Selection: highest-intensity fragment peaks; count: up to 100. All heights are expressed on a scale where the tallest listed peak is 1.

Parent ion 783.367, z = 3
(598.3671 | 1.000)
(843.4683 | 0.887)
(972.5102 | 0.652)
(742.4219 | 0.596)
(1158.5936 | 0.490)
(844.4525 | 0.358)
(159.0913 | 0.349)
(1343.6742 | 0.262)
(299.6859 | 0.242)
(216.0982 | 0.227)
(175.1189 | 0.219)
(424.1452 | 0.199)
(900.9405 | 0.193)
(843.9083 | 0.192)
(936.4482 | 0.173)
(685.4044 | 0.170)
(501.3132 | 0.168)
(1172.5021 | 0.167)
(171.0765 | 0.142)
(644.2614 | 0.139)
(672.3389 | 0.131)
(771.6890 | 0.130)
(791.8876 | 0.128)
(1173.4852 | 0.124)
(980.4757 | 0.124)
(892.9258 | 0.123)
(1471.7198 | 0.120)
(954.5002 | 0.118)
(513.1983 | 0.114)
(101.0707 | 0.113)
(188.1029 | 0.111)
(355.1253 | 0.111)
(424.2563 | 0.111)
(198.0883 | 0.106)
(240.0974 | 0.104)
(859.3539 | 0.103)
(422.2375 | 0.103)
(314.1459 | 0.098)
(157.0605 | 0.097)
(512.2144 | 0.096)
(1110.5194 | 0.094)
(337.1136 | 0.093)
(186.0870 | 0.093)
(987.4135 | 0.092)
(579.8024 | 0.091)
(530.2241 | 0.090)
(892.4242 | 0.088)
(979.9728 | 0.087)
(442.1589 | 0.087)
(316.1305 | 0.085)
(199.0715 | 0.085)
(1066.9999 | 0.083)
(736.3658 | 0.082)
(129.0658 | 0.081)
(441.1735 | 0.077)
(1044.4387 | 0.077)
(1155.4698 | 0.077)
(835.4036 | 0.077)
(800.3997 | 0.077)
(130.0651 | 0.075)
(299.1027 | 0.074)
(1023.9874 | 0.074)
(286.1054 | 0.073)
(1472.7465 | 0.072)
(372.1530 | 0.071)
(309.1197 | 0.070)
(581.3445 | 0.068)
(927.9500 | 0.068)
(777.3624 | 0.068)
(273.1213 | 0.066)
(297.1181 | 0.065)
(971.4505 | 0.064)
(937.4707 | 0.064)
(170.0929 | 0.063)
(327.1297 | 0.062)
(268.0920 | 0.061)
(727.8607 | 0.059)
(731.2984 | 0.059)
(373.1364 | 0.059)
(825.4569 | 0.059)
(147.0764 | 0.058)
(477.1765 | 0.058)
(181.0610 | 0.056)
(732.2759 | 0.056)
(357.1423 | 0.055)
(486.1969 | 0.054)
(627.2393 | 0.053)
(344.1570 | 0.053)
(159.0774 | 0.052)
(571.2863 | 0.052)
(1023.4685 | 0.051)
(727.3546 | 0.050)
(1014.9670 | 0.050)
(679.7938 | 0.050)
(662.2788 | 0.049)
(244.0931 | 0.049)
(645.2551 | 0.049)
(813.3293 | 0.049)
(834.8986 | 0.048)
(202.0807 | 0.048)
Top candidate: QSSSSANSQQGQWETGSPPTKR
Estimated confidence: 99%
Other possibilities: none found
Elemental formula: C95H150N32O38 | Calculated mass: 2347.0789 Da | Bonds covered: 18 of 21 | Observed mass: 2347.079 Da | Residues whose order the peaks leave open: G11-Q12, P19-K21
Annotated peaks:
- 101.0707: a1
- 159.0774: SA internal
- 159.0913: imm W
- 175.1189: y1
- 186.0870: AN internal
- 188.1029: a2
- 198.0883: b2-H2O
- 199.0715: b2-NH3
- 202.0807: NS internal
- 216.0982: b2
- 273.1213: SAN internal
- 286.1054: b3-NH3
- 299.6859: y5++
- 314.1459: QQG internal
- 316.1305: WE internal
- 344.1570: SQQ internal
- 372.1530: b4-H2O
- 373.1364: b4-NH3
- 422.2375: y8++
- 424.2563: PPTK internal
- 501.3132: y4
- 530.2241: b6-H2O
- 571.2863: y10-NH3++
- 579.8024: y10++
- 581.3445: y5-NH3
- 598.3671: y5
- 644.2614: b7-H2O
- 645.2551: b7-NH3
- 662.2788: b7
- 672.3389: y12++
- 685.4044: y6
- 727.3546: y13-H2O++
- 727.8607: y13-NH3++
- 731.2984: b8-H2O
- 732.2759: b8-NH3
- 736.3658: y13++
- 742.4219: y7
- 777.3624: precursor-H2O+++
- 791.8876: y14-NH3++
- 800.3997: y14++
- 825.4569: y8-H2O
- 834.8986: y15-H2O++
- 835.4036: y15-NH3++
- 843.4683: y8
- 843.9083: y15++
- 859.3539: b9-H2O
- 892.4242: y16-NH3++
- 892.9258: y16-NH3++ M+1
- 900.9405: y16++
- 927.9500: y17-NH3++
- 936.4482: y17++
- 954.5002: y9-H2O
- 971.4505: y18-NH3++
- 972.5102: y9
- 979.9728: y18++
- 980.4757: y18++ M+1
- 987.4135: b10-H2O
- 1014.9670: y19-NH3++
- 1023.4685: y19++
- 1044.4387: b11-H2O
- 1066.9999: y20++
- 1110.5194: y21++
- 1158.5936: y10
- 1172.5021: b12-H2O
- 1173.4852: b12-NH3
- 1343.6742: y12
- 1471.7198: y13

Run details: Recorded for this sample: run type: standard. The spectra were recorded with HCD fragmentation. The sample consists of synthetic peptides.